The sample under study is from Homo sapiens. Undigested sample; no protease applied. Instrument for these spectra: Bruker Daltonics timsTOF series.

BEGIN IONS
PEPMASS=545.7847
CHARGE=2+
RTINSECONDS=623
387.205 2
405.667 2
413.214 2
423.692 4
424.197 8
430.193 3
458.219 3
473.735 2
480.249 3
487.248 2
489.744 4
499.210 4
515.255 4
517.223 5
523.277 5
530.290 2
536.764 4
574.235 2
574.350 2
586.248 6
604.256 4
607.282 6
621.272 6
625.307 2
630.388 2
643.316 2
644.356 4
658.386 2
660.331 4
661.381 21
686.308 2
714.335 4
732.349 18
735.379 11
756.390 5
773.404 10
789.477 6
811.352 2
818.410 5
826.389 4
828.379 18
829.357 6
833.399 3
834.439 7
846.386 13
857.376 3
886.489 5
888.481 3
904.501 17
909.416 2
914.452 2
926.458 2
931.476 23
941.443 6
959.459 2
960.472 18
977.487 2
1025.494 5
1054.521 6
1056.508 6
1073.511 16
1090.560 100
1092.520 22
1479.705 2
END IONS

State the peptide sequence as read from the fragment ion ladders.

For the precursor at m/z 545.7847 in charge state 2+, the neutral mass is 1089.555 Da.

y ladder (C-terminus first), start = water + proton (19.018):
y ion 574.350: +555.332 = a gap, not read here
y ion 661.381: +87.031 = S
y ion 789.477: +128.096 = K
y ion 904.501: +115.024 = D
End of the y ladder to MH+: 186.06 = a gap consistent with W, or A + D, or E + G

b ions in order from the N-terminus, measured from a proton (1.007):
b ion 430.193: +429.186 = a gap, not read here
b ion 517.223: +87.030 = S
b ion 604.256: +87.033 = S
b ion 732.349: +128.093 = K
b ion 846.386: +114.037 = N
b ion 959.459: +113.073 = L/I
MH+ - H2O - last b ion: 113.09 = L/I

These steps get as far as (186.06 Da)DKSSKNLL, leaving the gaps open. Leu and Ile weigh the same, so both are written L.

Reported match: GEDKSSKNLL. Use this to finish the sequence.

186.06: GE, 186.064 by calculation
The whole peptide comes to 1089.567 Da, against 1089.555 measured.

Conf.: secure
Fragment annotation:
574.350  y5
661.381  y6
789.477  y7
904.501  y8
430.193  b4
517.223  b5
604.256  b6
732.349  b7
846.386  b8
423.692  b8^2
959.459  b9
480.249  b9^2
644.356  y6-NH3
886.489  y8-H2O
499.210  b5-H2O
586.248  b6-H2O
714.335  b7-H2O
828.379  b8-H2O
829.357  b8-NH3
941.443  b9-H2O
931.476  a9
1090.560  parent